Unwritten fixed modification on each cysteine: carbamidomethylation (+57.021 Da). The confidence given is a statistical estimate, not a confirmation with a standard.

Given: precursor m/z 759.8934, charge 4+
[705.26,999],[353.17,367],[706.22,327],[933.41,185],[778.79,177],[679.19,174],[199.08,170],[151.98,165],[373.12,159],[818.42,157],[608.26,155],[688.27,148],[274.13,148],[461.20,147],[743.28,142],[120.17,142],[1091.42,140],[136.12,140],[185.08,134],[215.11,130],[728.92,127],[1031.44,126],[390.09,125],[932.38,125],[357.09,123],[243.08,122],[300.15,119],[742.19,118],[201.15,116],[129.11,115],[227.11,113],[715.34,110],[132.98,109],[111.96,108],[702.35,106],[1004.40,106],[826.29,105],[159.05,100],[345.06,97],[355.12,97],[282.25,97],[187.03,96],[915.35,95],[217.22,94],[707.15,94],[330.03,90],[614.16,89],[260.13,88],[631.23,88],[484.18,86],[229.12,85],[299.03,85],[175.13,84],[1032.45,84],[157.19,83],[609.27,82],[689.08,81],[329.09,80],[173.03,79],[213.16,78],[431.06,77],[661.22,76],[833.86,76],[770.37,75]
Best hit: KFNQLATEVENTVVLCVSADLPFAQSR
Probability: 0.85
Not ruled out: KFNQLATEIDNTVVLCVSADLPFAQSR, 0.10
Mods: only the fixed ones | Chemical formula: C133H214N36O43S | Theoretical neutral mass: 3035.5386 Da | Mass error: +1.9 ppm | Bond coverage: 12 of 26
Ion assignments (best match): 175.13 y1, 461.20 y4, 608.26 y5, 705.26 y6, 353.17 y6++, 818.42 y7, 933.41 y8, 1004.40 y9, 1091.42 y10, 631.23 b5, 702.35 b6, 932.38 b8, 1031.44 b9, 728.92 b13-H2O++, 373.12 b3-NH3 or y3-NH3, 390.09 y3 or b3, 688.27 y6-NH3 or b12++, 609.27 y5 M+1, 706.22 y6 M+1, 1032.45 b9 M+1

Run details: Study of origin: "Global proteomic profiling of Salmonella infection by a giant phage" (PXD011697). Source species: Salmonella phage SPN3US. Experimental condition: material: cells; medium: M9CA medium with glucose. Proteolytic enzyme: trypsin. Acquisition was done on Orbitrap Fusion Lumos. Fragment masses are of low resolution, good to about 0.5 m/z.